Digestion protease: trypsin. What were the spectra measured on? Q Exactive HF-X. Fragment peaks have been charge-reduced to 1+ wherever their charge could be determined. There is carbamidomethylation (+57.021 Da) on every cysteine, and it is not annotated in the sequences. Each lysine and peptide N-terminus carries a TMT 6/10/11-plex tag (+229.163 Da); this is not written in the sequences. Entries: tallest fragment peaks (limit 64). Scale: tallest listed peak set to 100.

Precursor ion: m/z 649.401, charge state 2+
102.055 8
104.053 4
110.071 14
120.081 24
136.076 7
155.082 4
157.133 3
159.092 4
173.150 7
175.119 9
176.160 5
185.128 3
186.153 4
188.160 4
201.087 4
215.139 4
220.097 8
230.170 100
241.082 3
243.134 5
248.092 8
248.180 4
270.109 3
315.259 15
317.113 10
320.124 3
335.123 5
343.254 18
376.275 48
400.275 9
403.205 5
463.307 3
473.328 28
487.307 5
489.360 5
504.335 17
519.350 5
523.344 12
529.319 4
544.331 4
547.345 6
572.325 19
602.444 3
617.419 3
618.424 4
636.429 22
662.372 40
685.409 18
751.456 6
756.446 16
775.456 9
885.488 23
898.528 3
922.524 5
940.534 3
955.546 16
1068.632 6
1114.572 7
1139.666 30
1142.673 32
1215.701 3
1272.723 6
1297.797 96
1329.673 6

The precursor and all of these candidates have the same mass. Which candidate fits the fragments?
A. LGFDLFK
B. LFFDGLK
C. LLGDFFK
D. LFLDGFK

Which one? A, LGFDLFK. Ion matches (b and y): 12 for A, 5 for B, 6 for C and 6 for D.

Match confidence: 0.99
Peaks accounted for:
y1: 376.28
y2: 523.34
y3: 636.43
y4: 751.46
y5: 898.53
y6: 955.55
b1: 343.25
b2: 400.28
b3: 547.35
b4: 662.37
b5: 775.46
b6: 922.52
a1: 315.26
a3: 519.35
precursor: 1297.80
int(GFD): 320.12
immonium F: 120.08
tag ion: 230.17